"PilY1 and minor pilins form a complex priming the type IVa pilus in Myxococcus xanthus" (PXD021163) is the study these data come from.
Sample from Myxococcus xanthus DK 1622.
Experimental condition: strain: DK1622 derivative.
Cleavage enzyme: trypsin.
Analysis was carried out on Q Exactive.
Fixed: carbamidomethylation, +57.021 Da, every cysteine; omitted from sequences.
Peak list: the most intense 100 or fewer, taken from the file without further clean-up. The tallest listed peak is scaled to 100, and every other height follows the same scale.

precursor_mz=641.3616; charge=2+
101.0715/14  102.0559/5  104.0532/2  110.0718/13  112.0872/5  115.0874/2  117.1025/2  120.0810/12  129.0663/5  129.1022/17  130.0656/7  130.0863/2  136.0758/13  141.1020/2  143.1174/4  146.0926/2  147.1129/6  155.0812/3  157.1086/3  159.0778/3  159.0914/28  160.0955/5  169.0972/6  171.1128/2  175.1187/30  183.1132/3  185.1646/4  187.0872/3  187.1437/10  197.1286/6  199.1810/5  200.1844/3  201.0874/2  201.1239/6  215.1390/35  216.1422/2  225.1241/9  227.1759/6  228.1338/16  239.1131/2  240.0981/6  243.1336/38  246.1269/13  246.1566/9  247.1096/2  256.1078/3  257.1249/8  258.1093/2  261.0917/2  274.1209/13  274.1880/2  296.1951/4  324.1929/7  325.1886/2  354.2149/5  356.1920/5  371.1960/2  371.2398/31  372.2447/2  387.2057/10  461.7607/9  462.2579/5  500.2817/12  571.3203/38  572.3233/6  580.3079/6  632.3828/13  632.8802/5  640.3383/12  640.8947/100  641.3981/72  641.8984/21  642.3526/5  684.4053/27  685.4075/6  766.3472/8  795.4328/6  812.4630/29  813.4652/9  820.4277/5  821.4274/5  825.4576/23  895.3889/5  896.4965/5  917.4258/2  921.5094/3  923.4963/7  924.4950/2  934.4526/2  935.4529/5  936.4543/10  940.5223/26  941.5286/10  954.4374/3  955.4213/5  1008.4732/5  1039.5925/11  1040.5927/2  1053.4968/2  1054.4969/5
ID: ELVQQIAEPVR
Assignment confidence: very high, 99%
Runners-up: none found
PTMs: none; Calculated monoisotopic mass: 1280.7089 Da; Mass error: -0.2 ppm; Bond coverage: 9 of 10; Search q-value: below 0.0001; Observed mass: 1280.709 Da; Order not shown by the fragments: E1-L2
Assigned peaks: 175.1187 y1; 274.1880 y2; 371.2398 y3; 500.2817 y4; 571.3203 y5; 684.4053 y6; 812.4630 y7; 940.5223 y8; 1039.5925 y9; 243.1336 b2; 157.1086 y1-H2O; 354.2149 y3-NH3; 795.4328 y7-NH3; 923.4963 y8-NH3; 461.7607 y8-H2O 2+; 225.1241 b2-H2O; 324.1929 b3-H2O; 580.3079 b5-H2O; 102.0559 a1; 215.1390 a2; 197.1286 int. PV; 201.0874 int. AE; 228.1338 int. VQ; 257.1249 int. QQ; 356.1920 int. VQQ; 101.0715 imm(Q); 112.0872 imm(R-NH3); 216.1422 a2 iso1; 372.2447 y3 iso1; 462.2579 y8-H2O 2+ iso1; 572.3233 y5 iso1; 685.4075 y6 iso1; 813.4652 y7 iso1; 924.4950 y8-NH3 iso1; 941.5286 y8 iso1; 1040.5927 y9 iso1